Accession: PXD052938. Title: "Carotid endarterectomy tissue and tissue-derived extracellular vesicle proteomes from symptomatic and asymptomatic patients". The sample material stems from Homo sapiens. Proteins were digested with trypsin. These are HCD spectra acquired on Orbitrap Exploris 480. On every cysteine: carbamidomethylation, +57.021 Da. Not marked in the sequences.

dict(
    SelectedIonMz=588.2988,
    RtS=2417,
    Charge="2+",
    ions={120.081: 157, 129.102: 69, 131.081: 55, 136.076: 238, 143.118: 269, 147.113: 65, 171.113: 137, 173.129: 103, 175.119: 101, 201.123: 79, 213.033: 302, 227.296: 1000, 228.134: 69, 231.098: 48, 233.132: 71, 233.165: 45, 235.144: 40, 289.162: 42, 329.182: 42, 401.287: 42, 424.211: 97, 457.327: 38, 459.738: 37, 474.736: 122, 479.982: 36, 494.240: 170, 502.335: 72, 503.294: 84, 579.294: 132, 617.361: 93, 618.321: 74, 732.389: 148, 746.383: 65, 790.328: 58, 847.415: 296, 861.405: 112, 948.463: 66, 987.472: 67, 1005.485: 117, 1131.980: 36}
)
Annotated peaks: 143.118: a2, 171.113: b2, 175.119: y1, 228.134: b3, 329.182: b4, 401.287: y3, 424.211: y7^2, 474.736: y8^2, 494.240: y9-H2O^2, 502.335: y4, 579.294: precursor-H2O^2, 617.361: y5, 732.389: y6, 847.415: y7, 948.463: y8, 987.472: y9-H2O, 1005.485: y9
Possible sequences:
- GLGTDDN(deam)TLIR [99%]
PTMs: deamidation on N7
Mass error: +0.1 ppm
Share of listed intensity explained: 42%
Protein match: Annexin A4 (ANXA4, P09525)
Position in protein: 260-270
Measured neutral mass: 1174.583 Da
Order not fixed by the main ion series: G1-L2